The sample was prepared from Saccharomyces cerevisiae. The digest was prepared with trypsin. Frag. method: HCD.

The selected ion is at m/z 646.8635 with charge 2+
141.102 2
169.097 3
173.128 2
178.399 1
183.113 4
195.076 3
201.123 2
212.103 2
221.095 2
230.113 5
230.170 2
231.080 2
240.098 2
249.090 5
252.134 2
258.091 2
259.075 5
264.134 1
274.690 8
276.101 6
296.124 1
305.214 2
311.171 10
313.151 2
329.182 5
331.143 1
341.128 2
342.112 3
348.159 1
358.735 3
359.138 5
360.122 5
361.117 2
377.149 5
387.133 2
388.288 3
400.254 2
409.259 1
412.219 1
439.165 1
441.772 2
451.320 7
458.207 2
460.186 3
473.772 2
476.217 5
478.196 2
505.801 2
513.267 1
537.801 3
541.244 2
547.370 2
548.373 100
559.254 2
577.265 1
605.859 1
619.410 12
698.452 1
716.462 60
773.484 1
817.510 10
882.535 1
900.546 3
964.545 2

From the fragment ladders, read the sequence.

Taking the precursor at m/z 646.8635 with its charge of 2+, we get a neutral mass of 1291.712 Da.

y series, C-terminal end first, starting from the mass of water plus a proton (19.018):
y1 451.320: +432.302 = K(+304.21)
y2 548.373: +97.053 = P
y3 619.410: +71.037 = A
y4 716.462: +97.052 = P
y5 817.510: +101.048 = T
y6 964.545: +147.035 = M(+15.99)
Last y ion to whole peptide (MH+): 328.17 = a gap, left open

b fragments, read from the N-terminus, starting with one proton (1.007):
b2 201.123: +200.116 = a gap that could be L/I + S, or T + V
b3 329.182: +128.059 = Q
b4 476.217: +147.035 = M(+15.99)
b5 577.265: +101.048 = T

These singly charged ions give only part of the sequence: {200.116}QM(ox)TPAPK(tmtpro).

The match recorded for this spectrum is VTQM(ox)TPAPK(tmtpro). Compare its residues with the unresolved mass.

200.116 = VT (calculated 200.116)
Whole peptide: calculated 1291.713 Da, measured 1291.712.

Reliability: firm, 99%
Matched peaks: 141.102 = internal PA-CO; 169.097 = internal PA; 173.128 = a2; 183.113 = b2-H2O; 201.123 = b2; 212.103 = internal TQ-H2O; 221.095 = internal M(ox)T-CO; 230.113 = internal TQ; 231.080 = internal M(ox)T-H2O; 249.090 = internal M(ox)T; 276.101 = internal QM(ox); 305.214 = tag ion; 311.171 = b3-H2O; 329.182 = b3; 358.735 = y4(2+); 359.138 = internal TQM(ox)-H2O; 377.149 = internal TQM(ox); 400.254 = y5-H2O(2+); 409.259 = y5(2+); 412.219 = b4-CH4SO; 451.320 = y1; 458.207 = b4-H2O; 473.772 = y6-H2O(2+); 476.217 = b4; 478.196 = internal TQM(ox)T; 513.267 = b5-CH4SO; 537.801 = y7-H2O(2+); 548.373 = y2; 559.254 = b5-H2O; 577.265 = b5; 619.410 = y3; 698.452 = y4-H2O; 716.462 = y4; 817.510 = y5; 900.546 = y6-CH4SO; 964.545 = y6